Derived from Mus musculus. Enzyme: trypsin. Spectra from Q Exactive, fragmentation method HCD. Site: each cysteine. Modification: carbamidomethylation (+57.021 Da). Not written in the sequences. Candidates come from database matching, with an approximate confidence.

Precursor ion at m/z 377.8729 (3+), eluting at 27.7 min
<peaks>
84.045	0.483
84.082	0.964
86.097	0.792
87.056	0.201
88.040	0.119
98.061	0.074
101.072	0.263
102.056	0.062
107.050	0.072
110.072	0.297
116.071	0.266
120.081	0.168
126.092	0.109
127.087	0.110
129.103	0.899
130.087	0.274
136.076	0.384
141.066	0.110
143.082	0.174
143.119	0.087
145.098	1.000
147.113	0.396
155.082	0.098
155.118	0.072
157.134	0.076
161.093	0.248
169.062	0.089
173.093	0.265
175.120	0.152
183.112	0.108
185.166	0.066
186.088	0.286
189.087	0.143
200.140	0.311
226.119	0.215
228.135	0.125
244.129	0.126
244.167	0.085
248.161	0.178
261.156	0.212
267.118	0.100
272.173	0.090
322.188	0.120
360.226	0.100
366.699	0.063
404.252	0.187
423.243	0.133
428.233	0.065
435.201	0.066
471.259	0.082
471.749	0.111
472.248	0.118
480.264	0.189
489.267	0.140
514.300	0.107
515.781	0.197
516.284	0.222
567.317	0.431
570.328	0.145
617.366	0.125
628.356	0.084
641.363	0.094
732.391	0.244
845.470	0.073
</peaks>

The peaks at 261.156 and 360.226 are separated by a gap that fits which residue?
The distance between the peaks is 99.070, which fits the residue mass of valine (V), 99.068.

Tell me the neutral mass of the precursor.
Take the m/z, subtract 1.00728, multiply what remains by 3, and you get 1130.597 Da.

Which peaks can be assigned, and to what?
147.11 y1
261.16 y2
360.23 y3
489.27 y4
617.37 y5
732.39 y6
366.70 y6^2
845.47 y7
423.24 y7^2
480.26 y8^2
515.78 y9^2
173.09 b2
129.10 y1-18
130.09 y1-17
244.13 y2-17
471.26 y4-18
471.75 y8-17^2
155.08 b2-18
145.10 a2
84.05 E-18 immonium
84.08 K-17 immonium
86.10 L/I immonium
87.06 N immonium
88.04 D immonium
102.06 E immonium
472.25 y8-17^2 13C
516.28 y9^2 13C

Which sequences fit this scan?
TANLDKEVNK
Conf.: 99%

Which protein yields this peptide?
C-1-tetrahydrofolate synthase, cytoplasmic (Mthfd1, Q922D8), residues 199 to 208.